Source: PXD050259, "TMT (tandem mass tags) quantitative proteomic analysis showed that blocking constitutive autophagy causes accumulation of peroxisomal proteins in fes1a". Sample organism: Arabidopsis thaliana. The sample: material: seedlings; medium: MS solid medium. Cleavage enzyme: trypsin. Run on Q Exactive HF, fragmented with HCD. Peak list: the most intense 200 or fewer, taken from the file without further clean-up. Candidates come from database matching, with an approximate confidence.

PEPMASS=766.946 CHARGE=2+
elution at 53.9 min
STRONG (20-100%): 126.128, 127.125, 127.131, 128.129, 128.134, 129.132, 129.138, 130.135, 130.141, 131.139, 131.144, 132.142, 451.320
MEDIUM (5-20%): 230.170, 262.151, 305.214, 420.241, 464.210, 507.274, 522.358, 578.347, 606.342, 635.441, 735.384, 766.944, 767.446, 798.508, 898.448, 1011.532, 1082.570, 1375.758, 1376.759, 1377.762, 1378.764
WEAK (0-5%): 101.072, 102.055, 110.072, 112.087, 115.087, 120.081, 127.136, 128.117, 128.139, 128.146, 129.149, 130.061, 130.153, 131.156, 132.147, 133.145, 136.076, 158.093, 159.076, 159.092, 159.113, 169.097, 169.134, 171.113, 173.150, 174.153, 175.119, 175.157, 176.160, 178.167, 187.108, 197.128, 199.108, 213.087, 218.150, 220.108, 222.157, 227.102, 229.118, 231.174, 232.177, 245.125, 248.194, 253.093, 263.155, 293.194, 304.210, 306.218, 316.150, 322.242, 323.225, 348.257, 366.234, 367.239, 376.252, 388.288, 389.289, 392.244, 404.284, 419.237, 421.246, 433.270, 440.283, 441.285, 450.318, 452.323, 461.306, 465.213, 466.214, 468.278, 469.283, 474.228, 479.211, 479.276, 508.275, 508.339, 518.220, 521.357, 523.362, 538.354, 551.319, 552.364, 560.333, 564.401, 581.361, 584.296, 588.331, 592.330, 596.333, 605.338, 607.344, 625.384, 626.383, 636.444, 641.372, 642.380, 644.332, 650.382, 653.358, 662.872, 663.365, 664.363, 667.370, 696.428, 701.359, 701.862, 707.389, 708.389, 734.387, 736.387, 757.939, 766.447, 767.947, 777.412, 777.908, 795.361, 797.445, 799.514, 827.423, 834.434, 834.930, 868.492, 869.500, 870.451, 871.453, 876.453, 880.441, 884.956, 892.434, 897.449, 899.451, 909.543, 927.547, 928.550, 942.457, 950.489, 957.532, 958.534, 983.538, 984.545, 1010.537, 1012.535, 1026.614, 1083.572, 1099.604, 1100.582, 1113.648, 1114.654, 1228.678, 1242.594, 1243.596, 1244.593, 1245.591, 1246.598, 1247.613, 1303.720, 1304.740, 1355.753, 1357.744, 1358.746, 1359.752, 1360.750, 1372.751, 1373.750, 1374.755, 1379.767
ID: (tmtpro)-DSVEYLAK(tmtpro)
Est. probability: 99%
Next best: none in contention
Modifications: a TMTpro tag on the N-terminus and a TMTpro tag on K8
Matched intensity: 83%
Bond coverage: 7 of 7
Source protein: Probable desiccation-related protein LEA14 (LEA14, O03983)
Position in protein: 37-44
Organism: Arabidopsis thaliana
Residues whose order the peaks leave open: none
Interpreted peaks:
102.055: Imm-E
126.128: reporter ion
127.125: reporter ion
127.131: reporter ion
127.136: reporter ion
128.129: reporter ion
128.134: reporter ion
128.139: reporter ion
129.132: reporter ion
129.138: reporter ion
130.135: reporter ion
130.141: reporter ion
131.139: reporter ion
131.144: reporter ion
132.142: reporter ion
132.147: reporter ion
133.145: reporter ion
136.076: Imm-Y
159.113: int(SV-CO)
169.097: int(SV-H2O)
187.108: int(SV)
229.118: int(VE)
305.214: tag ion
306.218: tag ion iso1
316.150: int(SVE)
392.244: a1
420.241: b1
421.246: b1 iso1
451.320: y1
452.323: y1 iso1
479.211: int(SVEY)
479.276: a2
507.274: b2
508.275: b2 iso1
522.358: y2
523.362: y2 iso1
578.347: a3
588.331: b3-H2O
606.342: b3
607.344: b3 iso1
635.441: y3
636.444: y3 iso1
707.389: a4
708.389: a4 iso1
735.384: b4
736.387: b4 iso1
757.939: p-H2O++
766.944: p++
767.446: p++ iso1
767.947: p++ iso2
798.508: y4
799.514: y4 iso1
870.451: a5
871.453: a5 iso1
880.441: b5-H2O
898.448: b5
899.451: b5 iso1
909.543: y5-H2O
927.547: y5
928.550: y5 iso1
983.538: a6
984.545: a6 iso1
1011.532: b6
1012.535: b6 iso1
1026.614: y6
1082.570: b7
1083.572: b7 iso1
1113.648: y7
1114.654: y7 iso1